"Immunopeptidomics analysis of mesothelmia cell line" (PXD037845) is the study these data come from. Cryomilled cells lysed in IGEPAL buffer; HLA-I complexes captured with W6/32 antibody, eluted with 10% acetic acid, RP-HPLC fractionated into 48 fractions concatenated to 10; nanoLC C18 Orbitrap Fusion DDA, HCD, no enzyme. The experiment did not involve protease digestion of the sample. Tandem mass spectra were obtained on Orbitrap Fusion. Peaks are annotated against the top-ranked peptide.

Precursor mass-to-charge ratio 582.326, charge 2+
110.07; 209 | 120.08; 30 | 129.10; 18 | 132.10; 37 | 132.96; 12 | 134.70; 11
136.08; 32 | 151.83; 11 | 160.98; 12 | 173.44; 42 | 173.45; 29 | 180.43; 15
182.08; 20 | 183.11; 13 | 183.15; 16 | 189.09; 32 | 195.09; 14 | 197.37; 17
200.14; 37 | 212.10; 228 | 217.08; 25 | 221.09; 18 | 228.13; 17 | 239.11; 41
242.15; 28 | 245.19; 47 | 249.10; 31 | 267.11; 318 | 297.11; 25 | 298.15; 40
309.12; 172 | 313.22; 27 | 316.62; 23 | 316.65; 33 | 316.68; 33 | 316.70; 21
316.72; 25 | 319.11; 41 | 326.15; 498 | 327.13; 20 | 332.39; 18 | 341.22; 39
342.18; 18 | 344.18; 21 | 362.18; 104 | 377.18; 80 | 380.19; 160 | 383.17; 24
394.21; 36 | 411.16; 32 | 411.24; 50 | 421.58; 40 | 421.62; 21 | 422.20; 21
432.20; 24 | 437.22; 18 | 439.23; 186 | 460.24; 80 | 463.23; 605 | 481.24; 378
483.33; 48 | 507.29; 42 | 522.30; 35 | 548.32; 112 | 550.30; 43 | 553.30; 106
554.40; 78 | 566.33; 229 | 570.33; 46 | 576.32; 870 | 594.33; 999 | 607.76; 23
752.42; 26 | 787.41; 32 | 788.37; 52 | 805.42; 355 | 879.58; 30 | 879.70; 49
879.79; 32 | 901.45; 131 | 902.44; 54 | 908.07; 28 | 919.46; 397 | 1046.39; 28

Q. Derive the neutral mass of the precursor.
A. The value is 1162.637 Da, the product of (m/z − 1.00728) and 2.

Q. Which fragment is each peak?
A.
132.10 y1 +I
245.19 y2 +L
570.33 y5 +PNN
267.11 b2 +HE
380.19 b3 +L
481.24 b4 +T
594.33 b5 +I
805.42 b7 +PN
919.46 b8 +N
460.24 b8(2+)
341.22 y3-H2O
553.30 y5-NH3
249.10 b2-H2O
362.18 b3-H2O
463.23 b4-H2O
576.32 b5-H2O
787.41 b7-H2O
394.21 b7-H2O(2+)
901.45 b8-H2O
902.44 b8-NH3
239.11 a2
566.33 a5
200.14 NL-CO internal
212.10 PN internal
228.13 NL internal
326.15 PNN internal
342.18 NNL internal
344.18 ELT internal
439.23 IPNN internal
110.07 immonium H

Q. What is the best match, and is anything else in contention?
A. HELTIPNNLI
How sure: confident
Other possibilities: n/a

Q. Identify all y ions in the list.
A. y1, y2 and y5.

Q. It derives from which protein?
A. Poly(rC)-binding protein 1 (PCBP1, Q15365), residues 282 to 291.